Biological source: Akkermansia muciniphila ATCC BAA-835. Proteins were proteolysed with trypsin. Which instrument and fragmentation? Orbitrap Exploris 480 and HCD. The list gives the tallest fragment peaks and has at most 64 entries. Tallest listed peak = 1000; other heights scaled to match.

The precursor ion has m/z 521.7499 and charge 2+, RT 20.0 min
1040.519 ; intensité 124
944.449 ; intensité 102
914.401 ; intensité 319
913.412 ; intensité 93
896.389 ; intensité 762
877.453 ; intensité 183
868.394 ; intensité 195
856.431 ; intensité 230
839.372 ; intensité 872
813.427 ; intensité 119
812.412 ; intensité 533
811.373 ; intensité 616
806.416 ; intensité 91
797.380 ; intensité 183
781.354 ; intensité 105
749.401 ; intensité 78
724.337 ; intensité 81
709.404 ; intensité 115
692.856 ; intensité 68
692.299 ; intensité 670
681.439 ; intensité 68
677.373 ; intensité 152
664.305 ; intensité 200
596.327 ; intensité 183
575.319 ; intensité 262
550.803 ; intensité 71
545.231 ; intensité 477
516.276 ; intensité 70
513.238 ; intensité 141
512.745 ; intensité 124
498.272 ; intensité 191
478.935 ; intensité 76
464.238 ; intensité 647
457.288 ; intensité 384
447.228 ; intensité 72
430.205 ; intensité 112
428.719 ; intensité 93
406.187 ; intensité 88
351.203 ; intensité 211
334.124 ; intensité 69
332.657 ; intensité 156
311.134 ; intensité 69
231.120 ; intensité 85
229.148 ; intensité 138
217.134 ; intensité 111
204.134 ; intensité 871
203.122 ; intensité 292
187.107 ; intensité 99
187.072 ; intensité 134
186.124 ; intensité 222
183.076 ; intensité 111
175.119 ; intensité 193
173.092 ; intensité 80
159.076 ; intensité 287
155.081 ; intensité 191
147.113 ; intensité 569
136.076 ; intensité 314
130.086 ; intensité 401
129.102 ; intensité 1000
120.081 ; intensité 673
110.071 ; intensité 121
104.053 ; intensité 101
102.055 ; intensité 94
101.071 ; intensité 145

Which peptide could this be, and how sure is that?
  DASRDFFGK (prob. 0.99)

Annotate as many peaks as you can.
y(1)-H2O	129.102
b(7)	839.372
y(2)	204.134
b(8)	896.389
imm F	120.081
b(6)	692.299
y(8)++	464.238
a(7)	811.373
y(1)	147.113
b(5)	545.231
y(1)-NH3	130.086
a(2)	159.076
y(7)	856.431
y(2)-H2O	186.124
y(3)	351.203
a(6)	664.305
a(8)	868.394
y(4)	498.272
precursor-NH3++	513.238
b(2)	187.072
precursor-H2O++	512.745
b(4)	430.205
y(2)-NH3	187.107
y(7)++	428.719
Looks chimeric with: EAQGSLLTNKYAEGYPGKR (4+, m/z 521.27): y(1) 175.119, y(4) 457.288, y(6) 677.373, y(7) 806.416, y(8) 877.453, y(9) 1040.519